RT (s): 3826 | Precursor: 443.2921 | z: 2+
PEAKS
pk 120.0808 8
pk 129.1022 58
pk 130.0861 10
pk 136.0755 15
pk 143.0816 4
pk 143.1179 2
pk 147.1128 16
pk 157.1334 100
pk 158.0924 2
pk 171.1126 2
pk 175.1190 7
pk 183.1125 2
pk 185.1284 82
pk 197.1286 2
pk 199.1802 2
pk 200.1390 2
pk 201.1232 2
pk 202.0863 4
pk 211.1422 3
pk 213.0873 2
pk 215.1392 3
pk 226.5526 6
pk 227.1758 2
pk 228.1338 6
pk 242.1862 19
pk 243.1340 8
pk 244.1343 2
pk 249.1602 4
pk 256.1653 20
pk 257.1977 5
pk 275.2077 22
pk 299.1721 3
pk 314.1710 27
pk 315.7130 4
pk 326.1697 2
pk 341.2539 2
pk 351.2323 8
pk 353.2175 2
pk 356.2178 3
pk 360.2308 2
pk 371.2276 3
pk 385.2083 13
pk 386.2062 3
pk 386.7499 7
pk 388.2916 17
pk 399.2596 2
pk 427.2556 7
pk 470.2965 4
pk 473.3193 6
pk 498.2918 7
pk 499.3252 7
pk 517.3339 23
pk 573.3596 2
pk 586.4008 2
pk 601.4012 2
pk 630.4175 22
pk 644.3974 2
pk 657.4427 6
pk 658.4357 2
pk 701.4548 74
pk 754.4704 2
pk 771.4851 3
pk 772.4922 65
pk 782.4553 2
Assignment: LAAIELKK
Chance of being right: 0.99
PTMs: none | Theoretical neutral mass: 884.5695 Da | Precursor error: +0.2 ppm | Share of listed intensity explained: 84% | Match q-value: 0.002 | Source protein: Pyruvate, phosphate dikinase (Ferpe_0884, H9UBV4) | Taxon: Fervidobacterium pennivorans | Order not fixed by the main ion series: none
Peak labels: 129.10: y1-H2O, 130.09: y1-NH3, 143.08: internal-AA, 147.11: y1, 157.13: a2, 185.13: b2, 215.14: internal-IE-CO, 242.19: internal-LK, 243.13: internal-IE, 256.17: b3, 257.20: y2-H2O, 275.21: y2, 314.17: internal-AIE, 315.71: y5++, 351.23: y6++, 353.22: internal-ELK-H2O, 356.22: internal-IEL, 371.23: internal-ELK, 385.21: internal-AAIE, 386.75: y7++, 388.29: y3, 427.26: internal-AIEL, 470.30: a5, 498.29: b5, 499.33: y4-H2O, 517.33: y4, 630.42: y5, 701.45: y6, 772.49: y7

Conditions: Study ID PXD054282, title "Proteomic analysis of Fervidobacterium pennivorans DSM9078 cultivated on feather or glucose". Organism: Fervidobacterium pennivorans DSM 9078. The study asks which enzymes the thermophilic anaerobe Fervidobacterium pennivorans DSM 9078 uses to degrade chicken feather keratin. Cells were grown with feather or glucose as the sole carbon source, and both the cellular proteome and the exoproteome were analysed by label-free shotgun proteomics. Sample conditions: strain: DSM 9078; genome: CP003260. Digestion was done with trypsin. The peptides were measured on Orbitrap Exploris 480.